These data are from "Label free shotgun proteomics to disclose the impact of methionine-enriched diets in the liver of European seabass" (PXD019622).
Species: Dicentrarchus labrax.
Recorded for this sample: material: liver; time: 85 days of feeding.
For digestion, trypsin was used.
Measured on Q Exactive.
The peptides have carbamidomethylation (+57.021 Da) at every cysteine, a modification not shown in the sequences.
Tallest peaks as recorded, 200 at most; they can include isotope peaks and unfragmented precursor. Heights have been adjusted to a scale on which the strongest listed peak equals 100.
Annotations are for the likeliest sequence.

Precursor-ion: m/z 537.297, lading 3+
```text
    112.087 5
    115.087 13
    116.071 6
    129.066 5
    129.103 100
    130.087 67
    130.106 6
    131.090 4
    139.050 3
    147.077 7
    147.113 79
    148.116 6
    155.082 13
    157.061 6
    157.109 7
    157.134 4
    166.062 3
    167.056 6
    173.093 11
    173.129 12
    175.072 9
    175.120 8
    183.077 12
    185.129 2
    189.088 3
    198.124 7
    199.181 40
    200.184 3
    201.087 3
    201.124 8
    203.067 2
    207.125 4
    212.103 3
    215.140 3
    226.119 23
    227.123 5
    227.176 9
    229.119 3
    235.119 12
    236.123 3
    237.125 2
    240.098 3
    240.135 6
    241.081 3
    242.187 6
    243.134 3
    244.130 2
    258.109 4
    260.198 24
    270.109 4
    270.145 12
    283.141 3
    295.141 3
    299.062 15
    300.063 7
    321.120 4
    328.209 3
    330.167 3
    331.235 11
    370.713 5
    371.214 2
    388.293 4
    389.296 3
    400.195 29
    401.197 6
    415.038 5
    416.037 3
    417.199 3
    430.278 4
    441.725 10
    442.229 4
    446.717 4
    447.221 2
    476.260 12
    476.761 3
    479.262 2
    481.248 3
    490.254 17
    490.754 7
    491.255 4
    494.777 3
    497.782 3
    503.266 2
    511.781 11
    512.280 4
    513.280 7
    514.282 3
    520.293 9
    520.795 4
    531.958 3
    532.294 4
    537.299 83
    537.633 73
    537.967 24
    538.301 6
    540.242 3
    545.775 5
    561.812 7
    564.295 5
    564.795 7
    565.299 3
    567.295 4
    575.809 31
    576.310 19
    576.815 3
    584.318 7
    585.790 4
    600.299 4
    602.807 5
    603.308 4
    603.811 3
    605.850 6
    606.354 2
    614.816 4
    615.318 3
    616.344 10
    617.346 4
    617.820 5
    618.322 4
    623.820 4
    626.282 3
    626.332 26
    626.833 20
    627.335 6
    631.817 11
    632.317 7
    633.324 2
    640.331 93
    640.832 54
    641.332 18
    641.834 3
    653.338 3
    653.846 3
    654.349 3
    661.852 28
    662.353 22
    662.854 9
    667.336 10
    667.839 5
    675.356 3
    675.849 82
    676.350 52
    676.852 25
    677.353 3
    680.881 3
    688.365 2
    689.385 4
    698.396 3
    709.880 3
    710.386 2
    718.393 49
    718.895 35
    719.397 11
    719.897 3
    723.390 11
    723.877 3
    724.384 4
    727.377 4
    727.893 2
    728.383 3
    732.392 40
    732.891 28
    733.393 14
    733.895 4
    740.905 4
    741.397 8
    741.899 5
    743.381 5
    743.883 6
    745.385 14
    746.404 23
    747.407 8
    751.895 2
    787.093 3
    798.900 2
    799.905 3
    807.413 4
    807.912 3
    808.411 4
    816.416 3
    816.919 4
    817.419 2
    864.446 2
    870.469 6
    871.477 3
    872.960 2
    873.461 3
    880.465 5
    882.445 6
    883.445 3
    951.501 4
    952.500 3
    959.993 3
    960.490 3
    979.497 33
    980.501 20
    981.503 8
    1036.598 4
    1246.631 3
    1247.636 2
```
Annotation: {"112.09": "imm. R-NH3", "129.10": "y1-H2O", "130.09": "y1-NH3", "130.11": "y1-H2O isotope", "131.09": "y1-NH3 isotope", "147.11": "y1", "148.12": "y1 isotope", "157.13": "int. LA-CO", "173.09": "int. EA-CO", "183.08": "int. EA-H2O", "185.13": "int. LA", "201.09": "int. EA", "201.12": "int. DL-CO", "212.10": "int. PN", "229.12": "int. DL", "240.10": "int. QE-H2O", "242.19": "y2-H2O", "258.11": "int. QE", "260.20": "y2", "283.14": "int. PNA", "331.24": "y3", "370.71": "b6++", "371.21": "b6++ isotope", "400.20": "b3", "401.20": "b3 isotope", "442.23": "int. QEAL", "476.26": "b8++", "476.76": "b8++ isotope", "503.27": "b9-NH3++", "511.78": "b9++", "512.28": "b9++ isotope", "513.28": "b4", "514.28": "b4 isotope", "537.30": "precursor+++", "537.63": "precursor+++ isotope", "537.97": "precursor+++ 2nd isotope", "538.30": "precursor+++ 3rd isotope", "540.24": "int. PNAQE", "567.30": "b5-NH3", "575.81": "b10++", "576.31": "b10++ isotope", "576.82": "b10++ 2nd isotope", "584.32": "b5", "605.85": "y11++", "606.35": "y11++ isotope", "631.82": "b11-NH3++", "632.32": "b11-NH3++ isotope", "640.33": "b11++", "640.83": "b11++ isotope", "641.33": "b11++ 2nd isotope", "641.83": "b11++ 3rd isotope", "667.34": "b12-NH3++", "667.84": "b12-NH3++ isotope", "675.85": "b12++", "676.35": "b12++ isotope", "676.85": "b12++ 2nd isotope", "677.35": "b12++ 3rd isotope", "718.39": "y13-H2O++", "718.90": "y13-H2O++ isotope", "719.40": "y13-H2O++ 2nd isotope", "719.90": "y13-H2O++ 3rd isotope", "723.39": "b6-NH3", "723.88": "b13-NH3++", "724.38": "b13-NH3++ isotope", "732.39": "b13++", "732.89": "b13++ isotope", "733.39": "b13++ 2nd isotope", "733.90": "b13++ 3rd isotope", "870.47": "y8", "871.48": "y8 isotope"}
Putative peptide: RQDLARPNAQEALK
Posterior probability: 0.99
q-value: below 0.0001; From protein: 28S ribosomal protein S36, mitochondrial (kgd4, A0A8C4IDB6); Residues: 32-45; Species: Dicentrarchus labrax; Residues the ladder does not order: R1-D3, P7-N8